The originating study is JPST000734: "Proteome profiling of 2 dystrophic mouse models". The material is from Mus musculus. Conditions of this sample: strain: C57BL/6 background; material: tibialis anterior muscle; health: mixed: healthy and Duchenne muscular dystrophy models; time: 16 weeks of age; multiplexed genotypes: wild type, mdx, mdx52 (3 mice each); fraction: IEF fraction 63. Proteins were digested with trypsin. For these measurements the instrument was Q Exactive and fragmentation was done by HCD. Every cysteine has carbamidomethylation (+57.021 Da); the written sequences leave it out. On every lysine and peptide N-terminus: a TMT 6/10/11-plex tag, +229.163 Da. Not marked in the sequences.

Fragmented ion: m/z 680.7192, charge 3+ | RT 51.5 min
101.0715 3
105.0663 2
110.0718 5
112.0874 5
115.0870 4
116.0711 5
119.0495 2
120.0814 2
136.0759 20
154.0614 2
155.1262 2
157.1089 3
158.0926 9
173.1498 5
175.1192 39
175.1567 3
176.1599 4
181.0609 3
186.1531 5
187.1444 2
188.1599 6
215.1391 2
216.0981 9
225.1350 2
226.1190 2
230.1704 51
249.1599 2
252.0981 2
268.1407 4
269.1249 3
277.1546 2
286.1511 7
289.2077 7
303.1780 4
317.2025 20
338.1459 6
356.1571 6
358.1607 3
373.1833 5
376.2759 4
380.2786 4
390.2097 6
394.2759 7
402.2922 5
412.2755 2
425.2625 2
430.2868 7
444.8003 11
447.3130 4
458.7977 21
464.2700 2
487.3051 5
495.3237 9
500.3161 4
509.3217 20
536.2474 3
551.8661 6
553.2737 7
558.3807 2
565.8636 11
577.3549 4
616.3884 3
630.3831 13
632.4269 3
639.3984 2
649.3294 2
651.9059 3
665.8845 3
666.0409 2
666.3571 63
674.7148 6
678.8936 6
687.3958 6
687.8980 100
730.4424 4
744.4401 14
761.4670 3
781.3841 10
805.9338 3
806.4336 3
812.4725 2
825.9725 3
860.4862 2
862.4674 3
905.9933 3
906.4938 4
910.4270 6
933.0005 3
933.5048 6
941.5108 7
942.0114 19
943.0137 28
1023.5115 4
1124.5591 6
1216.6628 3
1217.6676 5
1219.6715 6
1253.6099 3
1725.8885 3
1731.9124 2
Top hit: SIKETLEDLYSQR
ID confidence: confident, 99%
Modified residues: only the fixed ones | Elemental formula: C84[13C]8H152N20[15N]2O29 | Calculated mass: 2039.1305 Da | Mass error: +2.6 ppm | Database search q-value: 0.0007 | Precursor neutral mass: 2039.136 Da | Stretches of unproven order: none
Marked peaks: 175.1192 y1; 303.1780 y2; 390.2097 y3; 553.2737 y4; 666.3571 y5; 781.3841 y6; 910.4270 y7; 1023.5115 y8; 1124.5591 y9; 1253.6099 y10; 805.9338 y11 2+; 862.4674 y12 2+; 317.2025 b1; 430.2868 b2; 394.2759 b3 2+; 458.7977 b4 2+; 509.3217 b5 2+; 565.8636 b6 2+; 630.3831 b7 2+; 687.8980 b8 2+; 744.4401 b9 2+; 825.9725 b10 2+; 157.1089 y1-H2O; 158.0926 y1-NH3; 286.1511 y2-NH3; 373.1833 y3-NH3; 536.2474 y4-NH3; 649.3294 y5-NH3; 412.2755 b2-H2O; 500.3161 b5-H2O 2+; 678.8936 b8-H2O 2+; 860.4862 b11-H2O 2+; 289.2077 a1; 402.2922 a2; 674.7148 prec-H2O 3+; 187.1444 int TL-CO; 215.1391 int TL; 216.0981 int SQ; 249.1599 int LY-CO; 277.1546 int LY; 358.1607 int LED; 487.3051 int KE; 101.0715 imm(Q); 112.0874 imm(R-NH3); 136.0759 imm(Y); 230.1704 intact tag; 806.4336 y11 2+ isotope